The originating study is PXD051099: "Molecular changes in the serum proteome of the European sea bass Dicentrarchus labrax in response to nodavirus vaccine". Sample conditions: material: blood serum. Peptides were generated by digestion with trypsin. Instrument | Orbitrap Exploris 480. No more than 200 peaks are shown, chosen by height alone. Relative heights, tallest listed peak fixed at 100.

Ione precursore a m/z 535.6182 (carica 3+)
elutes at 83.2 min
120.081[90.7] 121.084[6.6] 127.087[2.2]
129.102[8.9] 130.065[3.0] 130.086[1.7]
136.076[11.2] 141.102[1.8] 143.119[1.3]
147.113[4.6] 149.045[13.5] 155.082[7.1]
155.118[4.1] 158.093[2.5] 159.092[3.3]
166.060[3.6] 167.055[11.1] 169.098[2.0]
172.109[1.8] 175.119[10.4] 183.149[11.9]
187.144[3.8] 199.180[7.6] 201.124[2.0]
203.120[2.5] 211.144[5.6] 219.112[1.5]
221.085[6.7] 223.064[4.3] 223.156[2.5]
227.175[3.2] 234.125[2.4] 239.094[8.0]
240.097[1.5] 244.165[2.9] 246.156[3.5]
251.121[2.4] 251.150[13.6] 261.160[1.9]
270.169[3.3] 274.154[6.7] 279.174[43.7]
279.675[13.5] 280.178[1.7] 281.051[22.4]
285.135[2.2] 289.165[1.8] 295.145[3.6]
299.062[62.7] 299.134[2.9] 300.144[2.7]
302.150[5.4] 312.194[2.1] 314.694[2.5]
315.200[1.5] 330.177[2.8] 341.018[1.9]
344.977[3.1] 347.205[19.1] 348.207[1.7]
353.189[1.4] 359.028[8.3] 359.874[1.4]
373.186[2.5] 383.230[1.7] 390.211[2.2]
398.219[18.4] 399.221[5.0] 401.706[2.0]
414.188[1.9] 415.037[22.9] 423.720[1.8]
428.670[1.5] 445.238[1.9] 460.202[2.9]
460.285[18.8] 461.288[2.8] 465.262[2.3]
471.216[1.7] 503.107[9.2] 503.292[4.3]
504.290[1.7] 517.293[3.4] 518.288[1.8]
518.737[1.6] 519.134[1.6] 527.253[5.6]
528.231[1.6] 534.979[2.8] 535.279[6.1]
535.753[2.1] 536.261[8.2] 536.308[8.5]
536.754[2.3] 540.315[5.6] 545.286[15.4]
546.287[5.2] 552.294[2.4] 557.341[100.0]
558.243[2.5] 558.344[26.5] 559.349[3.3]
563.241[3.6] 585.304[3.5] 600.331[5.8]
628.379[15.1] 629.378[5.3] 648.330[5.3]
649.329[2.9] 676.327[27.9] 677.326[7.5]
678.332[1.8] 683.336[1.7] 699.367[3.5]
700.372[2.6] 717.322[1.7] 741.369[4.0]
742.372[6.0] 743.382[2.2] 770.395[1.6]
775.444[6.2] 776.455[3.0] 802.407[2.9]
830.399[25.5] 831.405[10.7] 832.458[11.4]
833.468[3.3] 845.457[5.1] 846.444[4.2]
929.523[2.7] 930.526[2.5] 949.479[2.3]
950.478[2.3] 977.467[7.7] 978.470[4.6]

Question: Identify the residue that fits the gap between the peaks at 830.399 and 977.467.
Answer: Gap 147.068: phenylalanine (F), residue mass 147.068.

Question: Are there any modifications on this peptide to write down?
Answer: No reportable modification.

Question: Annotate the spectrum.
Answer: 175.119 = y1 | 246.156 = y2 | 347.205 = y3 | 460.285 = y4 | 557.341 = y5 | 279.174 = y5++ | 628.379 = y6 | 314.694 = y6++ | 775.444 = y7 | 832.458 = y8 | 929.523 = y9 | 465.262 = y9++ | 251.150 = b2 | 398.219 = b3 | 545.286 = b4 | 676.327 = b5 | 830.399 = b7 | 977.467 = b8 | 158.093 = y1-NH3 | 330.177 = y3-NH3 | 540.315 = y5-NH3 | 270.169 = y5-H2O++ | 223.156 = a2 | 517.293 = a4 | 648.330 = a5 | 802.407 = a7 | 949.479 = a8 | 127.087 = int(PG-CO) | 141.102 = int(AP-CO) | 155.082 = int(PG) | 169.098 = int(AP) | 183.149 = int(PL-CO) | 211.144 = int(PL) | 219.112 = int(FA) | 285.135 = int(HF) | 295.145 = int(FF) | 302.150 = int(PGF) | 312.194 = int(PLT) | 373.186 = int(PGFA) | 383.230 = int(APLT) | 563.241 = int(HFFM) | 120.081 = imm F | 121.084 = imm F isotope | 279.675 = y5++ isotope | 280.178 = y5++ 2nd isotope | 348.207 = y3 isotope | 399.221 = b3 isotope | 461.288 = y4 isotope | 546.287 = b4 isotope | 558.344 = y5 isotope | 559.349 = y5 2nd isotope | 629.378 = y6 isotope | 649.329 = a5 isotope | 677.326 = b5 isotope | 678.332 = b5 2nd isotope | 831.405 = b7 isotope | 833.468 = y8 isotope | 930.526 = y9 isotope | 950.478 = a8 isotope | 978.470 = b8 isotope

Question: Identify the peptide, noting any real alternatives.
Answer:
1. LHFFMPGFAPLTAR, 99%

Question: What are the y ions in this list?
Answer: y1, y2, y3, y4, y5, y6, y7, y8 and y9.

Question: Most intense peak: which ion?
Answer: Assignment for m/z 557.341: y5, i.e. the last 5 residues (PLTAR), charge 1+.